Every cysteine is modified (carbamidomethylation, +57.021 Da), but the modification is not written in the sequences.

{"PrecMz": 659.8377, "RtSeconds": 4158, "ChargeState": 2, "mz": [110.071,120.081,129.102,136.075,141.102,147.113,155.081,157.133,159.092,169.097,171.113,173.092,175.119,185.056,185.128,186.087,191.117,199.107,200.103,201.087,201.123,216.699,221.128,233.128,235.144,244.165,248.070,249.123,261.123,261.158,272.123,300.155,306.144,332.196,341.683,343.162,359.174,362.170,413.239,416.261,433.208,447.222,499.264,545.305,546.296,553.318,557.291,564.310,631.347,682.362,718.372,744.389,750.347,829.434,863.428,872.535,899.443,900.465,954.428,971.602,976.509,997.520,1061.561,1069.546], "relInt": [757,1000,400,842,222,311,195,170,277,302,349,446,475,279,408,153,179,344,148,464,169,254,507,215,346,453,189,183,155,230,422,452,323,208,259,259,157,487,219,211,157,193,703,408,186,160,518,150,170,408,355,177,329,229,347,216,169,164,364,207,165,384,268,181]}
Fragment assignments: 147.113: y1, 261.158: y2, 750.347: y6, 863.428: y7, 976.509: y8, 201.087: b2, 272.123: b3, 343.162: b4, 129.102: y1-H2O, 173.092: a2
Assignment: AEAALLCSIENK - 90%
PTMs: only the fixed ones
Molecular formula: C55H95N15O20S
Theoretical neutral mass: 1317.6599 Da
Mass error: +0.8 ppm
Share of listed intensity explained: 17%
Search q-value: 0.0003
From protein: Ribonucleoside-diphosphate reductase (A0A0F7SUZ5)
Protein positions: 873-884
Species: Phaffia rhodozyma
Measured neutral mass: 1317.661 Da
Residues whose order the peaks leave open: A1-E2, C7-E10

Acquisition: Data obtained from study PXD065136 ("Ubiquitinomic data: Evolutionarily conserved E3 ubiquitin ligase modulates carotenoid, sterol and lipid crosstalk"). The sample analysed here came from Phaffia rhodozyma. The sample: strain: CBS 6938; material: cells; time: 12 h culture; extract: K-ε-GG ubiquitin remnant peptide enrichment. Proteins were digested with trypsin. The mass spectrometer used was Q Exactive HF-X, with HCD as the fragmentation method.